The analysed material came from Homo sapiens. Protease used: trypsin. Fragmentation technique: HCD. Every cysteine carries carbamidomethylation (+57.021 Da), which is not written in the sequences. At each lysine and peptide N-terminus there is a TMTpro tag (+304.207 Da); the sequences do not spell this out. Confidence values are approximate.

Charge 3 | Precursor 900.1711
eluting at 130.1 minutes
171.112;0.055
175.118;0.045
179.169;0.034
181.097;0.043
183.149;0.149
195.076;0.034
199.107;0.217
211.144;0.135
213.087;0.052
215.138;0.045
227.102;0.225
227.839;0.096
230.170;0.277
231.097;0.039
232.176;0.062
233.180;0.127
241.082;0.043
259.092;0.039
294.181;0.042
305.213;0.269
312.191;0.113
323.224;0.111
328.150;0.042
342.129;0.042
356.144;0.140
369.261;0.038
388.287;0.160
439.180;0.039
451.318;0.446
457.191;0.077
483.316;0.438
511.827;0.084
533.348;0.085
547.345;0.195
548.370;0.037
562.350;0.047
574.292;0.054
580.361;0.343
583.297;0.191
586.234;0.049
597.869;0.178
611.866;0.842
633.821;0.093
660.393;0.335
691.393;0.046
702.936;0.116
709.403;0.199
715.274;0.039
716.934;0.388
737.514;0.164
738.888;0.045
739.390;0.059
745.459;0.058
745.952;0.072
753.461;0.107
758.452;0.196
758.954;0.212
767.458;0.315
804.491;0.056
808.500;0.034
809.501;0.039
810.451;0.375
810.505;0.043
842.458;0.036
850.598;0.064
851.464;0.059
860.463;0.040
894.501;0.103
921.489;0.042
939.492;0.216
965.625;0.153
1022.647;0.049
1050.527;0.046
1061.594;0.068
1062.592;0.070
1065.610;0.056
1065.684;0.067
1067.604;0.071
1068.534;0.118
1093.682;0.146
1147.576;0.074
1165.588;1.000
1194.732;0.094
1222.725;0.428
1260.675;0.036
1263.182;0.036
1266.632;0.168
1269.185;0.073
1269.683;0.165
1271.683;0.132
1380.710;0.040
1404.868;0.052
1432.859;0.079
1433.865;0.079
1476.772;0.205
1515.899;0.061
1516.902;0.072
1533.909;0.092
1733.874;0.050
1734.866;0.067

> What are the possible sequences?
KIDGAEPLTPEETEEK
How sure: 99%
Other candidates: -

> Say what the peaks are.
171.112 int(TP-CO) | 181.097 int(TP-H2O) | 183.149 int(PL-CO) | 199.107 int(TP) | 211.144 int(PL) | 213.087 int(ET-H2O) | 215.138 int(LT) | 227.102 int(EP) | 231.097 int(ET) | 241.082 int(EE-H2O) | 259.092 int(EE) | 294.181 int(PLT-H2O) | 305.213 cleaved tag | 312.191 int(PLT) | 328.150 int(TPE) | 356.144 int(PEE) | 369.261 b1^2+ | 451.318 y1 | 457.191 int(TPEE) | 483.316 b3^2+ | 511.827 b4^2+ | 547.345 b5^2+ | 562.350 y2-H2O | 574.292 y7-H2O^2+ | 580.361 y2 | 583.297 y7^2+ | 586.234 int(PEETE) | 611.866 b6^2+ | 633.821 y8^2+ | 660.393 b7^2+ | 691.393 y3-H2O | 709.403 y3 | 715.274 int(PEETEE) | 716.934 b8^2+ | 737.514 b1 | 738.888 y10^2+ | 739.390 y10^2+ isotope | 758.452 b9-H2O^2+ | 758.954 b9-H2O^2+ isotope | 767.458 b9^2+ | 810.451 y4 | 850.598 b2 | 921.489 y5-H2O | 939.492 y5 | 965.625 b3 | 1022.647 b4 | 1050.527 y6-H2O | 1065.684 a5 | 1068.534 y6 | 1093.682 b5 | 1147.576 y7-H2O | 1165.588 y7 | 1194.732 a6 | 1222.725 b6 | 1266.632 y8 | 1404.868 a8 | 1432.859 b8 | 1433.865 b8 isotope | 1476.772 y10 | 1515.899 b9-H2O | 1516.902 b9-H2O isotope | 1533.909 b9 | 1733.874 y13 | 1734.866 y13 isotope

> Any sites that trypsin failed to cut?
Uncut after K1; total 1.

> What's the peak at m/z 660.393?
That peak, m/z 660.393, is b7^2+: the first 7 residues (KIDGAEP), charge 2+.

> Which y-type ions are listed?
y1, y2, y3, y4, y5, y6, y7, y8, y10 and y13.

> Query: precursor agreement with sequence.
m/z calculated: 900.1704. Resulting error: +0.8 ppm.